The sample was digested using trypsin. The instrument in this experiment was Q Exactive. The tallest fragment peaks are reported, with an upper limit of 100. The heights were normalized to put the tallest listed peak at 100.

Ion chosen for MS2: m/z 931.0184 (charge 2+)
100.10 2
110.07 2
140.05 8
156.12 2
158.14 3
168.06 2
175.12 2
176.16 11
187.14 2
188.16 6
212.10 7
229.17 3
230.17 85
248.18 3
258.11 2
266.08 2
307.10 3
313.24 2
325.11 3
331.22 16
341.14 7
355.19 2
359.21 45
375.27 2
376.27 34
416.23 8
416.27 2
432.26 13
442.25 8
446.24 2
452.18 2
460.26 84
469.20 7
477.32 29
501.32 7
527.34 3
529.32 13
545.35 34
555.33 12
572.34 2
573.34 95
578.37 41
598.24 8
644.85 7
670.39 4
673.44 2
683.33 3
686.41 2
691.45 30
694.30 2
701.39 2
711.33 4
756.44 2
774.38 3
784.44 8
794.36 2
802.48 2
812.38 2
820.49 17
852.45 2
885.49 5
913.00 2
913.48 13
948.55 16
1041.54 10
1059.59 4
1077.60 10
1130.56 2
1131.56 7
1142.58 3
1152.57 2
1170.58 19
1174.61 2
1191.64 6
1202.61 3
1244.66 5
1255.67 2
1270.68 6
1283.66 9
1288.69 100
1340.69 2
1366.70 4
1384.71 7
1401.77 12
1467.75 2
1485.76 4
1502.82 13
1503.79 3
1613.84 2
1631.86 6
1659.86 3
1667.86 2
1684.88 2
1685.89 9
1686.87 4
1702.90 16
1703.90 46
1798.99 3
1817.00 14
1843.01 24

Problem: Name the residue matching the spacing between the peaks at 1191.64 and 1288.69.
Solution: Observed 97.05, residue mass 97.05, matched to proline (P).

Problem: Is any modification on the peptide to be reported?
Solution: Yes. Modification(s): a TMT 6/10/11-plex tag on the N-terminus and a TMT 6/10/11-plex tag on K12.

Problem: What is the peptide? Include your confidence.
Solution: (tmt)-ETLPNEQELTTK(tmt)
Assignment confidence: 0.99
Alternatives: none

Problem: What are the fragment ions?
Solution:
m/z 212.10: int(PN)
m/z 230.17: cleaved tag
m/z 258.11: int(EQ)
m/z 331.22: a1
m/z 341.14: int(PNE)
m/z 359.21: b1
m/z 376.27: y1
m/z 432.26: a2
m/z 442.25: b2-18
m/z 460.26: b2
m/z 469.20: int(PNEQ)
m/z 477.32: y2
m/z 545.35: a3
m/z 555.33: b3-18
m/z 573.34: b3
m/z 578.37: y3
m/z 598.24: int(PNEQE)
m/z 644.85: y9^2+
m/z 670.39: b4
m/z 673.44: y4-18
m/z 691.45: y4
m/z 701.39: y10^2+
m/z 711.33: int(PNEQEL)
m/z 756.44: a5
m/z 784.44: b5
m/z 802.48: y5-18
m/z 820.49: y5
m/z 885.49: a6
m/z 913.48: b6
m/z 948.55: y6
m/z 1041.54: b7
m/z 1077.60: y7
m/z 1142.58: a8
m/z 1152.57: b8-18
m/z 1170.58: b8
m/z 1174.61: y8-17
m/z 1191.64: y8
m/z 1255.67: a9
m/z 1270.68: y9-18
m/z 1283.66: b9
m/z 1288.69: y9
m/z 1366.70: b10-18
m/z 1384.71: b10
m/z 1401.77: y10
m/z 1467.75: b11-18
m/z 1485.76: b11
m/z 1502.82: y11

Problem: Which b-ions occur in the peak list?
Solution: b1, b2, b3, b4, b5, b6, b7, b8, b9, b10 and b11.